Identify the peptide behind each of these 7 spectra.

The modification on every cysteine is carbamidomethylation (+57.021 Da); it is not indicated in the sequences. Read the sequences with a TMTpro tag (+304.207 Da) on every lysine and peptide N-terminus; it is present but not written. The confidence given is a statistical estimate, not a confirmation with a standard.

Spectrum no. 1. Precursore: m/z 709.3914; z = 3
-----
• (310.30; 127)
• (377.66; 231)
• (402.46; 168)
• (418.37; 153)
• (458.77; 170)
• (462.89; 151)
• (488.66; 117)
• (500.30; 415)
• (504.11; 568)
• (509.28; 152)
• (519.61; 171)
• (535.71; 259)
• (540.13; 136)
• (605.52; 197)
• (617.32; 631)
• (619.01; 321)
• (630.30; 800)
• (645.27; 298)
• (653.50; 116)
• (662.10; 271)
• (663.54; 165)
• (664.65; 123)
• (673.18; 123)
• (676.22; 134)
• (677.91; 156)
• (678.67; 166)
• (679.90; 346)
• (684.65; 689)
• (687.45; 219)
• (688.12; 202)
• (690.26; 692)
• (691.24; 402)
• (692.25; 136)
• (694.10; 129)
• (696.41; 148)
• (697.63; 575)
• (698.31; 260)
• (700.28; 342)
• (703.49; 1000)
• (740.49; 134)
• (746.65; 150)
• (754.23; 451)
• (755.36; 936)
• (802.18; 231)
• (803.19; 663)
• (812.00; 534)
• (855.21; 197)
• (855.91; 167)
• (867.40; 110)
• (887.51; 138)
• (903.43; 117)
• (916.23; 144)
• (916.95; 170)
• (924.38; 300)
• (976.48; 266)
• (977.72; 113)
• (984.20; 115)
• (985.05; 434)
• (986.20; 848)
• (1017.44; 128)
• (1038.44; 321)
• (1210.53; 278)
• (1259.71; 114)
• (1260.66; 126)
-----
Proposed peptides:
#1 ENAALLTANGLHLSQNR, probability 99%
From protein: Synaptopodin (SYNPO, Q8N3V7)
Protein positions: 276-292
Fragment ions: 377.66 [y6^2], 462.89 [y8^2], 504.11 [y4], 519.61 [y9^2], 535.71 [b8-H2O^2], 617.32 [y5], 630.30 [b10^2], 662.10 [y12^2], 677.91 [b11-H2O^2], 690.26 [b4], 691.24 [b4 M+1], 703.49 [p-H2O^3], 754.23 [y6 or y14^2], 755.36 [b12^2], 812.00 [b13^2], 855.91 [b14^2], 867.40 [y7], 924.38 [y8], 976.48 [b16^2], 1017.44 [b7], 1038.44 [y9], 1210.53 [y11], 1259.71 [b10]

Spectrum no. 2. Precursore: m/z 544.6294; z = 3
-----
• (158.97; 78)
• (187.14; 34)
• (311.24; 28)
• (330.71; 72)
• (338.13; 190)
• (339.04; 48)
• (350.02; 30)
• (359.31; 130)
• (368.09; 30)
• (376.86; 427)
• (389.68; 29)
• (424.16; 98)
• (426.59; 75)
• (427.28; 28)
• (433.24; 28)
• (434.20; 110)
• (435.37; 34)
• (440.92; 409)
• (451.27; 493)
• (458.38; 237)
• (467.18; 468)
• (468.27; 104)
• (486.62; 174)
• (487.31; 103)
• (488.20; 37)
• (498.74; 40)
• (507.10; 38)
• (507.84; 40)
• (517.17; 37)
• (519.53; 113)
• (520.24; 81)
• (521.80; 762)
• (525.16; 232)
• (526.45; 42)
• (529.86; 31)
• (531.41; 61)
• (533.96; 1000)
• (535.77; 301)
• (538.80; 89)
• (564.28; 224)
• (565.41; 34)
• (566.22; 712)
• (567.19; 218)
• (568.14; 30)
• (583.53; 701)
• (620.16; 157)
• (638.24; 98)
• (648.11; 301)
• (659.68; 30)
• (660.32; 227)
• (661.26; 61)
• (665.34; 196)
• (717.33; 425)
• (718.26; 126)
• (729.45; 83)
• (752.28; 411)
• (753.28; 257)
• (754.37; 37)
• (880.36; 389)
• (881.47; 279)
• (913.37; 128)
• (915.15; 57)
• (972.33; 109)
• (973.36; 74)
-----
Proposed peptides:
#1 EILGYWVEYR, probability 99%
From protein: Titin (TTN, Q8WZ42)
Protein positions: 31388-31397
Fragment ions: 158.97 [imm. W], 338.13 [y2], 359.31 [b4^2], 376.86 [y5^2], 434.20 [b1], 435.37 [b1 M+1], 440.92 [b5^2], 458.38 [y6^2], 467.18 [y3], 468.27 [y3 M+1], 486.62 [y7^2], 533.96 [b6^2], 538.80 [p-H2O^3], 566.22 [y4], 567.19 [y4 M+1], 583.53 [b7^2], 648.11 [b8^2], 660.32 [b3], 661.26 [b3 M+1], 717.33 [b4], 718.26 [b4 M+1], 729.45 [b9^2], 752.28 [y5], 753.28 [y5 M+1], 880.36 [b5], 881.47 [b5 M+1], 972.33 [y7], 973.36 [y7 M+1]

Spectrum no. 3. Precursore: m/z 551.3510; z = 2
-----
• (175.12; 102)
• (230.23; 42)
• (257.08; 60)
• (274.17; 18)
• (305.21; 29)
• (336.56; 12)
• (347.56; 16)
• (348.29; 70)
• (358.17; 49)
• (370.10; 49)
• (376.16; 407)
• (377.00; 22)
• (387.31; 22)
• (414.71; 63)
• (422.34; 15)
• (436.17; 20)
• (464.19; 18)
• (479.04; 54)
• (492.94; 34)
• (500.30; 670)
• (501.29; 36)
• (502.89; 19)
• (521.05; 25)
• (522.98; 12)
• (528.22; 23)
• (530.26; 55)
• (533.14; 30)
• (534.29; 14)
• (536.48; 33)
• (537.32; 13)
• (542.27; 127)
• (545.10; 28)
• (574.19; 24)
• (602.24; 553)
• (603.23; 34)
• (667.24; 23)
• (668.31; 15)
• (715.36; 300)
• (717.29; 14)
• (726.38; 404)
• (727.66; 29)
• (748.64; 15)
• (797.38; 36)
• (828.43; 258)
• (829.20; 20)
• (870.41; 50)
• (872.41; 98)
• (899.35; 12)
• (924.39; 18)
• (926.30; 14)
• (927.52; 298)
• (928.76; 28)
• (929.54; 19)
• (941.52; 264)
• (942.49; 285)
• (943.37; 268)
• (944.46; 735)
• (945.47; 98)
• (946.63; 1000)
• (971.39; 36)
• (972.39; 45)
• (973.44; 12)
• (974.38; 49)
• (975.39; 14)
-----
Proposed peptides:
#1 APEILVR, probability 95%
Fragment ions: 175.12 [y1], 257.08 [y2-NH3], 274.17 [y2], 348.29 [a1], 370.10 [y3-NH3], 376.16 [b1], 377.00 [b1 M+1], 387.31 [y3], 500.30 [y4], 501.29 [y4 M+1], 542.27 [p-H2O^2], 602.24 [b3], 603.23 [b3 M+1], 715.36 [b4], 726.38 [y6], 828.43 [b5], 927.52 [b6]

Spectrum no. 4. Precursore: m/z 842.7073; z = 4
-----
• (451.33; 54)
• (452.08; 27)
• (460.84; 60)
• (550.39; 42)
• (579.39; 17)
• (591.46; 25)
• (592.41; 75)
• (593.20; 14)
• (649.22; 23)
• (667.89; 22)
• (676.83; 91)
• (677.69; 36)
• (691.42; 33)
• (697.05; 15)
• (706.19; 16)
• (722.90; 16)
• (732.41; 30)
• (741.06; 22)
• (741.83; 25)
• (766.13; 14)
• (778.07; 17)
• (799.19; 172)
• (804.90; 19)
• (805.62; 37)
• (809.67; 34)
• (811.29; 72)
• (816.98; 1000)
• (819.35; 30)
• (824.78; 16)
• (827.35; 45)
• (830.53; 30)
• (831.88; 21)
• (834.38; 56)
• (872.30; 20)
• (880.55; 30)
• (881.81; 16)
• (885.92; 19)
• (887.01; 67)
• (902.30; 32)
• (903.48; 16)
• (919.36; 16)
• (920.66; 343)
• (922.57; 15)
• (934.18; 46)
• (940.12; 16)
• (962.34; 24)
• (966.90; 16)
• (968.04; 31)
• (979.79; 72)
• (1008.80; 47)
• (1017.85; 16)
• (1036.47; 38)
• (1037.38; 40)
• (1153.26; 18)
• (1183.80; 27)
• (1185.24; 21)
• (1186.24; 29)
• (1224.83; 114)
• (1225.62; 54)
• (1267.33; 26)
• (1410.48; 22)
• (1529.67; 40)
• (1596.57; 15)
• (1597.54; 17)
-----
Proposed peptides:
#1 ASQDISNYLNWYQQKPDGTVK, probability 99%
Fragment ions: 451.33 [y1], 460.84 [y6^2], 550.39 [y2], 676.83 [y7^2], 741.06 [y8^2], 799.19 [b11^2], 816.98 [b15^3], 819.35 [b5], 880.55 [b12^2], 920.66 [y6], 979.79 [y11^2], 1008.80 [b14^2], 1183.80 [b8], 1224.83 [b15^2]

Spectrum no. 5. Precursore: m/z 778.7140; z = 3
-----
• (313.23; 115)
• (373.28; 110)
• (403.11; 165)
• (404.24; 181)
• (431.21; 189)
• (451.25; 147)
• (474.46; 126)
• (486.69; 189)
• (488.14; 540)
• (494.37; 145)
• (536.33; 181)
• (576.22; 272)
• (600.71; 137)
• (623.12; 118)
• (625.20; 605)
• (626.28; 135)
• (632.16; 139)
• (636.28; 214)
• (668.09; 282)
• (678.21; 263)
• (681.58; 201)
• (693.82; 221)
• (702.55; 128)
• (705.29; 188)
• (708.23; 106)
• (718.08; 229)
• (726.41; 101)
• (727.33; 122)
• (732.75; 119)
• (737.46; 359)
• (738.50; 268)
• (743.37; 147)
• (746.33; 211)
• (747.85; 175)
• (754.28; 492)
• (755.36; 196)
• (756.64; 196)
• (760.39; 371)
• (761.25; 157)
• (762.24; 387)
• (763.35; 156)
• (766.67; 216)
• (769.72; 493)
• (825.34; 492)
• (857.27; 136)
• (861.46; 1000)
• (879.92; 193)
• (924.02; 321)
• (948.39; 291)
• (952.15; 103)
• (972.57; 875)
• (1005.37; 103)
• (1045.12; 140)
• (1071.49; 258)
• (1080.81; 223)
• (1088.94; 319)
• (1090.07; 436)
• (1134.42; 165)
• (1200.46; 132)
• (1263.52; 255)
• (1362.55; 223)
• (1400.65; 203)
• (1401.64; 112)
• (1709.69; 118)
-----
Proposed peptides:
#1 VGDEGVSGEEVFAEHGGQAR, probability 99%
From protein: Sarcoplasmic reticulum histidine-rich calcium-binding protein (HRC, P23327)
Protein positions: 113-132
Fragment ions: 313.23 [y6^2], 404.24 [b1], 431.21 [y4], 486.69 [y9^2], 488.14 [y5], 536.33 [y10^2], 576.22 [b3], 600.71 [y11^2], 625.20 [y6], 626.28 [y6 M+1], 632.16 [b10^2], 693.82 [y13^2], 705.29 [b4], 737.46 [y14^2], 746.33 [b12-H2O^2], 754.28 [y7], 762.24 [b5], 763.35 [b5 M+1], 825.34 [y8], 861.46 [b6], 879.92 [y17^2], 924.02 [b15^2], 948.39 [b7], 972.57 [y9], 1005.37 [b8], 1045.12 [b18^2], 1071.49 [y10], 1080.81 [b19^2], 1134.42 [b9], 1200.46 [y11], 1263.52 [b10], 1362.55 [b11], 1709.69 [b14]

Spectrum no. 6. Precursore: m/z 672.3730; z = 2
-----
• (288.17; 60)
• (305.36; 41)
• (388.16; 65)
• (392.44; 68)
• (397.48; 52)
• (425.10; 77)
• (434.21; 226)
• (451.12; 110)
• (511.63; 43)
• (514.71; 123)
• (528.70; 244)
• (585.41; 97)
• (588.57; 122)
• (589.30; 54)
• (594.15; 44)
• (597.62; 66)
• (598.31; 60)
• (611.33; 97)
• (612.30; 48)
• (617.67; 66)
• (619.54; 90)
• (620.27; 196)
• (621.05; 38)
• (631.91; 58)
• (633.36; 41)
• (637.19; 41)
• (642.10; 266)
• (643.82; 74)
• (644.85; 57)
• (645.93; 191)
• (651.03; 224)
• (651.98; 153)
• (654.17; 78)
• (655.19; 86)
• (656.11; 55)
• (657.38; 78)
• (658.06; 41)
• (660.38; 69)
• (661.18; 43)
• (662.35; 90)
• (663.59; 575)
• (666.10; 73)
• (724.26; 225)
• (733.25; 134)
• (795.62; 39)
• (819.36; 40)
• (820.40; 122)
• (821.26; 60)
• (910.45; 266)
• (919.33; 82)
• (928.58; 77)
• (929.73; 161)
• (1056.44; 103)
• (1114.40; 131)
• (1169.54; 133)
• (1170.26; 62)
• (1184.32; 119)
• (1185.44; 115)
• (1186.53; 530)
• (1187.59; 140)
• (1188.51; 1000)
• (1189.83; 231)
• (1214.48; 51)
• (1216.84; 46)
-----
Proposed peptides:
#1 EGELWHIR, probability 98%
From protein: Protein-cysteine N-palmitoyltransferase HHAT-like protein (HHATL, Q9HCP6)
Protein positions: 241-248
Fragment ions: 288.17 [y2], 425.10 [y3], 434.21 [b1], 528.70 [b6^2], 585.41 [b7^2], 594.15 [y4-NH3], 611.33 [y4], 612.30 [y4 M+1], 620.27 [b3], 663.59 [p-H2O^2], 724.26 [y5], 733.25 [b4], 910.45 [y7], 919.33 [b5], 1056.44 [b6], 1169.54 [b7]

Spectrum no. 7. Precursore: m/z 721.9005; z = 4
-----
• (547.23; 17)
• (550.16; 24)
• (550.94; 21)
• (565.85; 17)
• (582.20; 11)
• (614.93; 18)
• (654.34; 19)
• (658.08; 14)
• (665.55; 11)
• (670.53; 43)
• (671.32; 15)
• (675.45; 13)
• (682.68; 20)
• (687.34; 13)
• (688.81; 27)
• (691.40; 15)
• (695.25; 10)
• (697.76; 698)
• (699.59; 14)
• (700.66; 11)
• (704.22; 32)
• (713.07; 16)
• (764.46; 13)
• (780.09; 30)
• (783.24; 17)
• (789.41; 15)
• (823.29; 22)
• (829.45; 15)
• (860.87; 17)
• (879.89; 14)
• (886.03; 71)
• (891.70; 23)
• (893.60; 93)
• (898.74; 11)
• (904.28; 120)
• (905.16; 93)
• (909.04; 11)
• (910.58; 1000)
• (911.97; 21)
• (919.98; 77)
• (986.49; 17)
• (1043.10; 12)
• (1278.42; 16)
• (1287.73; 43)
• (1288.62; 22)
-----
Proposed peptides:
#1 LEQAEKGYEEWLLNEIRR, probability 90%
Fragment ions: 823.29 [y17^3], 893.60 [b10^2], 904.28 [b17^3]

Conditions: The sample was sourced from Homo sapiens. The study asks how extracellular matrix remodelling in heart failure changes the RNA-binding protein hnRNPC, its localisation to the sarcomeric Z-disk, and alternative splicing. The proteomics part uses hnRNPC immunoprecipitation and TMT-labelled quantitative proteomics. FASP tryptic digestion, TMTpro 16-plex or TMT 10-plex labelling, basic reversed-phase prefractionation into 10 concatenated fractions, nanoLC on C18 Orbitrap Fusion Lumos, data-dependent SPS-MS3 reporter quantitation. Protease: trypsin. Instrument: Orbitrap Fusion Lumos (fragmentation by CID). Low-resolution MS/MS; allow 0.5 m/z on fragment masses.